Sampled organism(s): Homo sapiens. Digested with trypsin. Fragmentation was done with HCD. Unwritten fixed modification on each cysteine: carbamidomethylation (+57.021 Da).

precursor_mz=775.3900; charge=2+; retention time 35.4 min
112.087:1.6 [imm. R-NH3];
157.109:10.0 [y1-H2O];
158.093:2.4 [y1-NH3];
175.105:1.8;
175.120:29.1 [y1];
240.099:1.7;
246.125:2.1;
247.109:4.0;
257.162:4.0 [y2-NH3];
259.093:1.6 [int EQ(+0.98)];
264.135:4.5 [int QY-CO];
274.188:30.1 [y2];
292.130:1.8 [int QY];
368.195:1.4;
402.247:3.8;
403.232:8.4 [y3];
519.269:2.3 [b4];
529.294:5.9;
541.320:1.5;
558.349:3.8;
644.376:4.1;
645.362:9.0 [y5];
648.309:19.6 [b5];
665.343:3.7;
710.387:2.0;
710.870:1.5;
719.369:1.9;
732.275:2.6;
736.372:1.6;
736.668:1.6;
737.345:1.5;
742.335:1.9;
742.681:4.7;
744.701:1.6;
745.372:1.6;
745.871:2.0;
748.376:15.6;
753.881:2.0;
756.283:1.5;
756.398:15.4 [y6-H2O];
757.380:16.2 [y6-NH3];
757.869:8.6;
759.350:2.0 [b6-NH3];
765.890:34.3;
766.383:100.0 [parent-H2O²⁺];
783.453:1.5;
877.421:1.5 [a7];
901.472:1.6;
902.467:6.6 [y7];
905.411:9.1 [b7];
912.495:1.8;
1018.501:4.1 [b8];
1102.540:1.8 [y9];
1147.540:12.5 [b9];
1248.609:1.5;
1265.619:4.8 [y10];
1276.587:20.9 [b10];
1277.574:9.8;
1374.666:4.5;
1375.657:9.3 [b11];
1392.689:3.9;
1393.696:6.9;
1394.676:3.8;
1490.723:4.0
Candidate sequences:
1. RQYAEQELEQ(+0.98)VR 0.99
Chemical formula: C65H104N20O24
Calculated mass: 1548.7532 Da
Mass error: +7.9 ppm
Matched intensity: 67%
Source protein: Stromal interaction molecule 2 (STIM2, Q9P246)
Neutral mass: 1548.765 Da